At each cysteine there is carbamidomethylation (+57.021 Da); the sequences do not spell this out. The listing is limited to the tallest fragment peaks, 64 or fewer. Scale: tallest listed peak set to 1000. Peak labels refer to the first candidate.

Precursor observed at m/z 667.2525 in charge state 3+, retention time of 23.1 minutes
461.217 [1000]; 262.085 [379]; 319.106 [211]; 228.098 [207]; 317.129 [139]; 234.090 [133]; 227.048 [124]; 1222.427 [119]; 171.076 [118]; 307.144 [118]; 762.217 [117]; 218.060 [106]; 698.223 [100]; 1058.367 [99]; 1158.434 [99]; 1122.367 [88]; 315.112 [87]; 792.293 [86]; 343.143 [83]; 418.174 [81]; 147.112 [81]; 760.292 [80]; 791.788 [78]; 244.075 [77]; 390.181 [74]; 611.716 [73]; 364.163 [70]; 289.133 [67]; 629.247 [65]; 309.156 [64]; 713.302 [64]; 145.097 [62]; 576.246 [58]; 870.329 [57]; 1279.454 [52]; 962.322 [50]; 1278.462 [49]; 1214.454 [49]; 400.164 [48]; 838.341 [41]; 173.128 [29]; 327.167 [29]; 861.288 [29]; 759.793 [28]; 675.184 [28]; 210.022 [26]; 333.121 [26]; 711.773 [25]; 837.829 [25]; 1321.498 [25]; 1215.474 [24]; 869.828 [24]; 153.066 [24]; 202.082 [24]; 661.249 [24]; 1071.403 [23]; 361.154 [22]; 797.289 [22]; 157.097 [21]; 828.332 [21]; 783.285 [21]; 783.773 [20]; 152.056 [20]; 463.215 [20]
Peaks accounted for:
y(1)	147.112
y(2)	307.144
y(3)	364.163
y(4)	461.217
y(5)	576.246
y(6)	713.302
y(7)	828.332
y(10)	1222.427
y(10)++	611.716
y(11)	1321.498
y(11)++	661.249
y(12)++	711.773
y(13)++	791.788
y(15)++	869.828
b(2)	262.085
b(3)	319.106
b(4)	418.174
y(2)-H2O	289.133
y(9)-CH4SO	1071.403
y(10)-CH4SO	1158.434
y(11)-CH4SO++	629.247
y(13)-CH4SO++	759.793
y(15)-CH4SO++	837.829
b(2)-H2O	244.075
b(4)-H2O	400.164
a(2)	234.090
a(4)	390.181
int(GV)	157.097
int(CG)	218.060
int(PGC)	315.112
int(CGV)	317.129
int(VCT-H2O)	343.143
int(VCT)	361.154
y(13)++ iso1	792.293
Best hit: TCGVCTVSCM[+15.9949]DHDPGCK (confidence 99%)
Formula: C75H122N24O30S5
Calculated mass: 1998.7362 Da
Mass error: -0.3 ppm
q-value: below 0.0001
Precursor neutral mass: 1998.736 Da
Stretches of unproven order: T1-C2, S8-M10

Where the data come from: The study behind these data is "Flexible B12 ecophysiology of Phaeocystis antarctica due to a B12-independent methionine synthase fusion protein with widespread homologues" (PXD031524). Sample from Phaeocystis antarctica. Proteolytic enzyme: trypsin. Acquisition instrument: Q Exactive.